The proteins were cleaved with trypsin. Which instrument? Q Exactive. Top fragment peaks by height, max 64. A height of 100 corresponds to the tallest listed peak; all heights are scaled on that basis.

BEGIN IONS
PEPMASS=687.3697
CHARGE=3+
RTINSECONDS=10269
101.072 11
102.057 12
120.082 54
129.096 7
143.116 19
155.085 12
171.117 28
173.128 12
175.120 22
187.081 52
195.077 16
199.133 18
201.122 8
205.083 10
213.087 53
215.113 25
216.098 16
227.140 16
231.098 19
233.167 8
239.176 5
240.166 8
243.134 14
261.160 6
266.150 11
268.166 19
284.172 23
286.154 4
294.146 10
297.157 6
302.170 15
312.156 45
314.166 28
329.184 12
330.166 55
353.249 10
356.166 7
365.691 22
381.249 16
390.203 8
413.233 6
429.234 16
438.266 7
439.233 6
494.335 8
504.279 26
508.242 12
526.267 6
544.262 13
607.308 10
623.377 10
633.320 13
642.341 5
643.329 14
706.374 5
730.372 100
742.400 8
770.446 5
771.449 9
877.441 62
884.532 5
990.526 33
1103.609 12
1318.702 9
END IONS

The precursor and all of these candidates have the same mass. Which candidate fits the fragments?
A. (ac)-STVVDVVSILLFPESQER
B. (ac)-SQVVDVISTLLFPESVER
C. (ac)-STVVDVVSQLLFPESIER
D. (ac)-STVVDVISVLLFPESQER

Option C. b and y ions that find a matching peak: 8 for A, 1 for B, 15 for C and 6 for D.

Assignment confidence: high, 99%
Ion assignments:
730.372,y6
877.441,y7
330.166,b3
120.082,imm. F
213.087,b2-H2O
312.156,b3-H2O
990.526,y8
504.279,y4
175.120,y1
365.691,y6²⁺
231.098,b2
429.234,b4
216.098,internal SQ
302.170,a3
643.329,b6
243.134,internal IE
633.320,y5
544.262,b5
102.057,a1
1103.609,y9
173.128,internal TV-CO
329.184,internal SQL
101.072,imm. Q
1318.702,y11
742.400,b7
201.122,internal TV
233.167,internal LF-CO
261.160,internal LF
286.154,y2-H2O